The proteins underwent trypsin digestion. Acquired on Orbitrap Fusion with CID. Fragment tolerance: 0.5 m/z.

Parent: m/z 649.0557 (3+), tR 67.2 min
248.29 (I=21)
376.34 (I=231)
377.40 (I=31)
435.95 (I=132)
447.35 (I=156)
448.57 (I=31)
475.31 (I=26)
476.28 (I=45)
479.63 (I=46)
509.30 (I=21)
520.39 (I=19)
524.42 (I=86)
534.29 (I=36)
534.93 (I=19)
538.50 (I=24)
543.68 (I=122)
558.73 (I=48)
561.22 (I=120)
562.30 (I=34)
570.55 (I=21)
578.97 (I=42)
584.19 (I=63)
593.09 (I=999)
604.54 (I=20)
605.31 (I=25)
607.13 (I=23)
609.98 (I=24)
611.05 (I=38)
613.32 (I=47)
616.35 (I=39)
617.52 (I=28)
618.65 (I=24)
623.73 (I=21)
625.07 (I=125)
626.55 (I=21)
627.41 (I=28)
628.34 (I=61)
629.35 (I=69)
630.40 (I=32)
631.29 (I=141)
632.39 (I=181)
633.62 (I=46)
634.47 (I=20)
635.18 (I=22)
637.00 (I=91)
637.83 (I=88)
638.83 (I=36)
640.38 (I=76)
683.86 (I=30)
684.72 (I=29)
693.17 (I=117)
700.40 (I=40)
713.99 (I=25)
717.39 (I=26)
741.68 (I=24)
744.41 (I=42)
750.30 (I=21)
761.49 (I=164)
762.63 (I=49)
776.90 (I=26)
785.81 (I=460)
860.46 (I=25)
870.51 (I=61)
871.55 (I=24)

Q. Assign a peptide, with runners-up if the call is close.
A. [TMT6plex]-SIGAAAK[Acetyl]SQVISNAK[TMT6plex]
Est. probability: 0.99
Could also be: -

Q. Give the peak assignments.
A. y1 at 376.34; y1 M+1 at 377.40; b7^2+ at 435.95; y2 at 447.35; y14^3+ or b9^2+ at 543.68; b10^2+ at 593.09; b5 at 629.35; y4-NH3 at 631.29; b12^2+ at 693.17; b6 at 700.40; y5 at 761.49; y5 M+1 at 762.63; b14^2+ at 785.81; y6 at 860.46; b7 at 870.51; b7 M+1 at 871.55

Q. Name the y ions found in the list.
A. y1, y2, y5 and y6.